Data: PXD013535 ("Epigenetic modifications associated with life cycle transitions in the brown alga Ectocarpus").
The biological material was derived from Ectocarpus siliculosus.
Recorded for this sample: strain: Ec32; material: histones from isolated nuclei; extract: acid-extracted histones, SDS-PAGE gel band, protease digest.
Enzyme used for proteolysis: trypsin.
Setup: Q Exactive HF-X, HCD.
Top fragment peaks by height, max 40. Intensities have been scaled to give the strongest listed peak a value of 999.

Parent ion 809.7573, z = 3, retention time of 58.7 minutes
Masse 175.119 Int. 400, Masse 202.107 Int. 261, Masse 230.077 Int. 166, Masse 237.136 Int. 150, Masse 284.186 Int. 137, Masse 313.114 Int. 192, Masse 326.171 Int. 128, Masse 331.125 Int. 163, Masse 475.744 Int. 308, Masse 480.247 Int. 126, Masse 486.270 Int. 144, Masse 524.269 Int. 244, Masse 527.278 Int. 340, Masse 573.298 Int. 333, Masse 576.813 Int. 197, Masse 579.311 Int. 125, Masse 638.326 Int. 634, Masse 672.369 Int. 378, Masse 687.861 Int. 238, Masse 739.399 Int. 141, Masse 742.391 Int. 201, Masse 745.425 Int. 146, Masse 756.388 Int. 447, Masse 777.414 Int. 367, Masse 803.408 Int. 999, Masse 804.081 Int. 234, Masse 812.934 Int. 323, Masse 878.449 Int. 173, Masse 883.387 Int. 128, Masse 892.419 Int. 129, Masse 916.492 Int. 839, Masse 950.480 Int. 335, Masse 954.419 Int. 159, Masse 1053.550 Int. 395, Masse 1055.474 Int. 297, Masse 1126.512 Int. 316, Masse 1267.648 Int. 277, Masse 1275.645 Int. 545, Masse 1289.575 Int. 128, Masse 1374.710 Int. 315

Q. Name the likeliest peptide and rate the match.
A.
1. GLRDHGVTNPIDVHLMVSPVDR	0.99

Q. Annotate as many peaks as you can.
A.
y7 803.408
y8 916.492
b12++ 638.326
b12 1275.645
b14++ 756.388
y1 175.119
y9 1053.550
y6 672.369
y9++ 527.278
b9 950.480
y5 573.298
b15++ 812.934
b13 1374.710
b9++ 475.744
y11 1267.648
b10++ 524.269
b13++ 687.861
parent-NH3+++ 804.081
y10++ 576.813
b16++ 878.449
int(VH) 237.136
y4 486.270
y13++ 739.399
int(PID) 326.171

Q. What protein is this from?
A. Ribulose-phosphate 3-epimerase (RPE, D8LBH8), residues 102 to 123.

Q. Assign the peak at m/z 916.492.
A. The peak at m/z 916.492 is y8: the last 8 residues (LMVSPVDR), charge 1+.